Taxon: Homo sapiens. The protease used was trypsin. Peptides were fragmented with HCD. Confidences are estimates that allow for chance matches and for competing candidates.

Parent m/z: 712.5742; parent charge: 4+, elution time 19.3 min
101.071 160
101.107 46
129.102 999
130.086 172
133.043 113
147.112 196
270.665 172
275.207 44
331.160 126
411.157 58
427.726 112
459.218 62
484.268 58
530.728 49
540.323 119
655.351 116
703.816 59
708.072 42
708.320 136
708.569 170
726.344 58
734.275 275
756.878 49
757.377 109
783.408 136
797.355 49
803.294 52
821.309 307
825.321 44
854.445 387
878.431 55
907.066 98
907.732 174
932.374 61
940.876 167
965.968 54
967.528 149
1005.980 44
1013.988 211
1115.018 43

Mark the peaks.
101.071 immonium Q; 101.107 a1; 129.102 y1-H2O; 130.086 y1-NH3; 133.043 immonium C(cam); 147.112 y1; 270.665 y4++; 275.207 y2; 331.160 b3; 411.157 b8++; 427.726 y7++; 459.218 b5; 484.268 y8++; 540.323 y4; 655.351 y5; 708.072 prec-H2O++++; 708.320 prec-NH3++++; 708.569 prec-NH3++++ M+1; 734.275 b7; 756.878 y13++; 783.408 y6; 803.294 b8-H2O; 821.309 b8; 854.445 y7; 878.431 y15++; 907.066 y25+++; 932.374 b18-NH3++; 940.876 b18++; 967.528 y8; 1013.988 y18++; 1115.018 y20++

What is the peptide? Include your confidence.
KSDGAC(+57.02)DSPSSDKENSSQIAQDHQKK (confidence 99%)